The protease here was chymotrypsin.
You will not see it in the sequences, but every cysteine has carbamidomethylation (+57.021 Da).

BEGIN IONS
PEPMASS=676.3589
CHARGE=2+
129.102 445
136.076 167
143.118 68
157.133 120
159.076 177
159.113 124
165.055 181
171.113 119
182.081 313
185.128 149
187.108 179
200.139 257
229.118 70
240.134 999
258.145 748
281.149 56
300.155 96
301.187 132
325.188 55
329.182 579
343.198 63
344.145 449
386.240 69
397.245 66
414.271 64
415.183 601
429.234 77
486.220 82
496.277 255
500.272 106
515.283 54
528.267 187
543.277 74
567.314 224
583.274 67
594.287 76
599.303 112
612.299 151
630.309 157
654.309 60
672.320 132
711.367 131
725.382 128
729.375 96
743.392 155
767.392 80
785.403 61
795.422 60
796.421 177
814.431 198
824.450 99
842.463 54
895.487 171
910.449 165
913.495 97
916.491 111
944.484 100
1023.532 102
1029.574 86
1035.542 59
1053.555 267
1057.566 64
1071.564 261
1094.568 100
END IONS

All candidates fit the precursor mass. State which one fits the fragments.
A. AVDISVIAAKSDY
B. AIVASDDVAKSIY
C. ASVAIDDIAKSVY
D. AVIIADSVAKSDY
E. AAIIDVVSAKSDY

Option: C; peptide: ASVAIDDIAKSVY.

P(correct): 99%
Labelled peaks:
182.081: y1
281.149: y2
496.277: y4
567.314: y5
795.422: y7
910.449: y8
1023.532: y9
1094.568: y10
159.076: b2
258.145: b3
329.182: b4
672.320: b7
785.403: b8
1071.564: b11
240.134: b3-H2O
654.309: b7-H2O
767.392: b8-H2O
1053.555: b11-H2O
301.187: a4
143.118: int VA-CO
157.133: int AI-CO
159.113: int SV-CO
171.113: int VA
185.128: int AI
187.108: int SV
200.139: int AK
229.118: int ID
300.155: int AID
344.145: int IDD
386.240: int AKSV
415.183: int AIDD
136.076: immonium Y